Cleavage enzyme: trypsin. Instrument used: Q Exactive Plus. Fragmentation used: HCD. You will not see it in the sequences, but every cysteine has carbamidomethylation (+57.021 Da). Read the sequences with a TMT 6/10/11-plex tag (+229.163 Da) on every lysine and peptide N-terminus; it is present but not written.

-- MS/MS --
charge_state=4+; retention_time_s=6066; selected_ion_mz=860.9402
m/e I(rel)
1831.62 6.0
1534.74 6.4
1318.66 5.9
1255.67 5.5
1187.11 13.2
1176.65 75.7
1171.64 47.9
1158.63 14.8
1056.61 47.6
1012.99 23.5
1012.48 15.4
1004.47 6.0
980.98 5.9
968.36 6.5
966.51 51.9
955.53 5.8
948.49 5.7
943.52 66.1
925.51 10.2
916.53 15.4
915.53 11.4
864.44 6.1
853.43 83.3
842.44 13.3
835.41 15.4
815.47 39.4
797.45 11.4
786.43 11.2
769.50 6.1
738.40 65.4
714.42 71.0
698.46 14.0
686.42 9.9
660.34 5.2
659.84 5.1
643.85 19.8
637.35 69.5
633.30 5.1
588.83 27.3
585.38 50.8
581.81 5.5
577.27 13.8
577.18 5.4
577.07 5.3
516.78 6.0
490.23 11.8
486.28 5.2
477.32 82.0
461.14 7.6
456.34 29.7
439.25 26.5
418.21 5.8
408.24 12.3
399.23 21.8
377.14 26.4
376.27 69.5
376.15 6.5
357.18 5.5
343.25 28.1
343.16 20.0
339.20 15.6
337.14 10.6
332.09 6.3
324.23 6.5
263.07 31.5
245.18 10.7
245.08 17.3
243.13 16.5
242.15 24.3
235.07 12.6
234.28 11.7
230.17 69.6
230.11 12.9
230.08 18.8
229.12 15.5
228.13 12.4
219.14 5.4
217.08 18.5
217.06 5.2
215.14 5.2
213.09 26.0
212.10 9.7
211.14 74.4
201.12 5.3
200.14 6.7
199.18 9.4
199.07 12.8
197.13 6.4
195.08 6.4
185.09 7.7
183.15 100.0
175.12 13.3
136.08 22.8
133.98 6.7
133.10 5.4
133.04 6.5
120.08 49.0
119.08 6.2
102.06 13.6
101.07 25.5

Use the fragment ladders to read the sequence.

Precursor: m/z 860.9402; charge: 4+; neutral mass: 3439.732 Da.

From the C-terminus, the y series, with water plus one proton (19.018) as its origin:
y1 376.27: +357.25 = K(+229.16)
y2 477.32: +101.05 = T
y3 637.35: +160.03 = C(+57.02)
y4 738.40: +101.05 = T
y5 853.43: +115.03 = D
y6 966.51: +113.08 = L/I
y8 1176.65: +210.14 = a mass that would fit L/I + P
Final y -> MH+: 2264.09 = a gap, left open

The b ions, taken from the N-terminus, build up from a proton (1.007):
b1 343.25: +342.24 = L/I with the terminal +229.16
b2 456.34: +113.09 = L/I
b3 585.38: +129.04 = E
b4 714.42: +129.04 = E
b5 815.47: +101.05 = T
b6 943.52: +128.05 = Q
b7 1056.61: +113.09 = L/I
b8 1171.64: +115.03 = D
b9 1318.66: +147.02 = M(+15.99)
b11 1534.74: +216.08 = a mass that would fit D + T, or E + S

Between the cleavages of b 1534.74 and y 1176.65, by the precursor mass: 730.36 = a gap, left open

Reading, N- to C-terminus: LLEETQLDM(ox){216.08}{730.36}{210.14}LDTCTK (unresolved stretches are given as masses). L = Leu or Ile.

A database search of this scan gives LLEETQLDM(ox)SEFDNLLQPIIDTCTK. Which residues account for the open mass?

216.08: SE, 216.075 by calculation
730.36: FDNLLQ, 730.365 by calculation
210.14: PI, 210.137 by calculation
The peptide's calculated mass is 3439.751 Da.

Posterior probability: 99%
Labelled peaks:
int(PI-28) 183.15
y5 853.43
y2 477.32
y8 1176.65
int(PI) 211.14
b4 714.42
intact tag 230.17
y1 376.27
y3 637.35
b6 943.52
y4 738.40
y6 966.51
b3 585.38
imm(F) 120.08
b8 1171.64
b7 1056.61
b5 815.47
int(DM(ox)) 263.07
b2 456.34
b1 343.25
y8^2+ 588.83
int(PIID) 439.25
int(FDN) 377.14
imm(Q) 101.07
int(QL) 242.15
int(DNL) 343.16
y9-18^2+ 643.85
int(DN) 230.08
int(SE) 217.08
int(LE) 243.13
int(LQP) 339.20
int(LD) 229.12
y5-18 835.41
y8-18 1158.63
imm(E) 102.06
int(TQ) 230.11
int(SE-18) 199.07
int(M(ox)S) 235.07
int(NL) 228.13
int(FDNL) 490.23
b5-18 797.45
a6 915.53
b6-18 925.51
a4 686.42
int(TQ-18) 212.10
int(NL-28) 200.14
int(LDM(ox)) 376.15
int(PII) 324.23
imm(C(cam)) 133.04
b11 1534.74
b9 1318.66
y5-18^2+ 418.21
y6-18 948.49
int(QLD) 357.18
int(LD-28) 201.12
int(LE-28) 215.14
int(M(ox)S-18) 217.06